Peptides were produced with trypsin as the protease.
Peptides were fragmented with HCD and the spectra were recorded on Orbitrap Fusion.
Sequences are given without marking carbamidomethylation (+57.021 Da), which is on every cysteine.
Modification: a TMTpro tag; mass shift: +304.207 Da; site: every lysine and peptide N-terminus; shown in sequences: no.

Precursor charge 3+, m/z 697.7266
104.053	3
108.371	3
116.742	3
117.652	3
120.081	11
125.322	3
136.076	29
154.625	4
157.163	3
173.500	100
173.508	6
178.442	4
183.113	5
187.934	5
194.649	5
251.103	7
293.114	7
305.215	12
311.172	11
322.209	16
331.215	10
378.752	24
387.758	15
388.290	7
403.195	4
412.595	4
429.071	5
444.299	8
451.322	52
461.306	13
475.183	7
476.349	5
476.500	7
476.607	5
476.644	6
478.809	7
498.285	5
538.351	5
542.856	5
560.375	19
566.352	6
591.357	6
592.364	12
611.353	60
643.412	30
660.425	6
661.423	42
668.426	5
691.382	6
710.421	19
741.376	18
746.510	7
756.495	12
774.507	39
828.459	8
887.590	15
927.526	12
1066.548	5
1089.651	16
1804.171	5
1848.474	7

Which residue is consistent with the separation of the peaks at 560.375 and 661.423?
The gap equals 101.048 and corresponds to threonine (T), which has a residue mass of 101.048.

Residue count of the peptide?
It contains 13 residues.

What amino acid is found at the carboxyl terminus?
Lysine, K.

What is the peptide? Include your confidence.
  GVVTLLSDYEVCK, 0.99

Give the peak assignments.
136.08 [imm Y] | 293.11 [int(YE)] | 305.22 [intact tag] | 451.32 [y1] | 461.31 [b2] | 560.38 [b3] | 611.35 [y2] | 643.41 [b4-H2O] | 661.42 [b4] | 710.42 [y3] | 746.51 [a5] | 756.50 [b5-H2O] | 774.51 [b5] | 887.59 [b6] | 1089.65 [b8]

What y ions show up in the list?
y1, y2 and y3.

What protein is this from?
mRNA turnover protein 4 homolog (Mrto4, Q9D0I8), residues 165 to 177; it is shared, with other genes numbering 1.